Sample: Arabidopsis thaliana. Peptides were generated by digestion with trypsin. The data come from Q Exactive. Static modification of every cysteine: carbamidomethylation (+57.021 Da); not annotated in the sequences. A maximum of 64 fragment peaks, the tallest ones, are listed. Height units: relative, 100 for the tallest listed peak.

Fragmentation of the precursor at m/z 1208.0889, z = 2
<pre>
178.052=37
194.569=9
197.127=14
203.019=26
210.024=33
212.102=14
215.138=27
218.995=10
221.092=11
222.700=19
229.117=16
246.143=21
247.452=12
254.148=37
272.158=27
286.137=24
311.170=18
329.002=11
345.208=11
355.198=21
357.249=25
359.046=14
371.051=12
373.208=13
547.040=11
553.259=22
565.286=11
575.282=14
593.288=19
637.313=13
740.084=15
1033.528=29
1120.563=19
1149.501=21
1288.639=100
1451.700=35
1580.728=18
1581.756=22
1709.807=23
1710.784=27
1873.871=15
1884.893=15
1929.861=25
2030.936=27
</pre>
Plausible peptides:
- ITGITGYEEYPASPNVAVGEVNL with a sodium ion in place of a proton (+21.982 Da); the site is not settled: 0.90
Neutral mass: 2414.163 Da
Marked peaks: 197.127 [b2-H2O], 212.102 [int(PN)], 215.138 [b2], 221.092 [int(GY)], 229.117 [y2-NH3], 246.143 [y2], 254.148 [b3-H2O], 272.158 [b3], 311.170 [int(PNV)], 345.208 [y3], 373.208 [int(TGIT)], 553.259 [y5], 1033.528 [y10], 1120.563 [y11], 1288.639 [y13], 1451.700 [y14], 1580.728 [y15], 1709.807 [y16], 1929.861 [y18], 2030.936 [y19]